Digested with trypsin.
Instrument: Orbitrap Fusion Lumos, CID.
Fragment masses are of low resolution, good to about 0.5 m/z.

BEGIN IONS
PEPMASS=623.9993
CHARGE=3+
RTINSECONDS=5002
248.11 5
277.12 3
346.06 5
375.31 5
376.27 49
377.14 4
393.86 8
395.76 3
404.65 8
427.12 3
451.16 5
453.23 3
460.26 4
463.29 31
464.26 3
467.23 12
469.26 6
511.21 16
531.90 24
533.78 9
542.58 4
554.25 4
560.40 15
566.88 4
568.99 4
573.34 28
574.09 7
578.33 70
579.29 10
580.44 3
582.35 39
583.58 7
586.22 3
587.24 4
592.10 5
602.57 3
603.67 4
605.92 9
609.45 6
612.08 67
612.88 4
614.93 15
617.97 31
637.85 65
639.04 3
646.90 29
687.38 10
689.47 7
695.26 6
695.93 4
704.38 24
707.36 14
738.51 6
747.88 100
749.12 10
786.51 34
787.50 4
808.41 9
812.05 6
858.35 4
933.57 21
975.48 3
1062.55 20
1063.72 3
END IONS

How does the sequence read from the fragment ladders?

Precursor: m/z 623.9993; charge: 3+; neutral mass: 1868.976 Da.

Beginning at water plus a proton (19.018), read the y ions from the C-terminus:
y1 376.27: +357.25 = K(+229.16)
y2 463.29: +87.02 = S
y3 578.33: +115.04 = D
y4 707.36: +129.03 = E
y5 808.41: +101.05 = T
Interval from the last y ion to the full peptide (MH+): 1061.57 = an unread stretch

Beginning at a proton (1.007), read the b ions from the N-terminus:
b ion 687.38: +686.37 = an unread stretch
b ion 786.51: +99.13 = V
b ion 933.57: +147.06 = F
b ion 1062.55: +128.98 = E

That gives [686.37]VFETEDSK(tmt); these steps do not settle the rest.

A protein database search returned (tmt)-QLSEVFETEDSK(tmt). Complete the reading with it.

(tmt)-QLSE accounts for the 686.37 gap (calc. 686.380).
Total: 1868.977 Da calculated, 1868.976 Da from the precursor.

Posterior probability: 0.99
What each peak is: 376.27 y1, 377.14 y1+i, 404.65 y5(2+), 463.29 y2, 464.26 y2+i, 467.23 b6(2+), 469.26 y6(2+), 531.90 b7(2+), 533.78 y7-H2O(2+), 560.40 y3-H2O, 573.34 b8-H2O(2+), 578.33 y3, 579.29 y3+i, 582.35 b8(2+), 617.97 prec-H2O(3+), 637.85 b9-H2O(2+), 646.90 b9(2+), 687.38 b4, 704.38 b10(2+), 707.36 y4, 747.88 b11(2+), 786.51 b5, 787.50 b5+i, 808.41 y5, 933.57 b6, 1062.55 b7, 1063.72 b7+i